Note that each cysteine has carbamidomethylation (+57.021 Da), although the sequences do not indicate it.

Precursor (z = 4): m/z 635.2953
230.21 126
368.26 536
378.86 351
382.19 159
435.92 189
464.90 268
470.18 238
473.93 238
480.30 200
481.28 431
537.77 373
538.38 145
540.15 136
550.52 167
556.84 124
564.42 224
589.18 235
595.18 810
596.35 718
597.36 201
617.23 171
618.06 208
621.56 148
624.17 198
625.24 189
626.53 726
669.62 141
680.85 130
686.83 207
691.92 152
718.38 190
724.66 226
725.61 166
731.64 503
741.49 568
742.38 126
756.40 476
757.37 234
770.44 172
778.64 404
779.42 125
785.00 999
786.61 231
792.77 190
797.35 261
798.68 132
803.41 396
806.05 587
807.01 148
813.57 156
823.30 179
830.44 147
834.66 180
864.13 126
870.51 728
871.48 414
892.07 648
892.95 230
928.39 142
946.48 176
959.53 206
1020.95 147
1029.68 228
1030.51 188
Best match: AN(deam)CSVRQQTQHAVEGDCDIHVL (tentative, 45%) or ANCSVRQ(deam)QTQHAVEGDCDIHVL (speculative, 20%) or ANCSVRQQ(deam)TQHAVEGDCDIHVL (speculative, 20%)
Protein match: Alpha-2-HS-glycoprotein (AHSG, P12763)
Neutral mass: 2537.152 Da
Peak annotations for the first candidate:
785.00  y20^3
595.18  b16^3
596.35  y5
892.07  b16^2
806.05  b14^2
741.49  b13^2
368.26  y3
731.64  y19^3
756.40  y6
481.28  y4
803.41  b21^3
537.77  b14^3
378.86  y6^2
464.90  y8^2
757.37  y6+i
1029.68  b18^2
597.36  y5+i
834.66  b15^2
691.92  b12^2
928.39  y8 or b8-NH3

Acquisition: The specimen is from Homo sapiens. Cleavage enzyme: chymotrypsin. The peptide ions were fragmented by CID. Fragment m/z values are accurate only to about 0.5.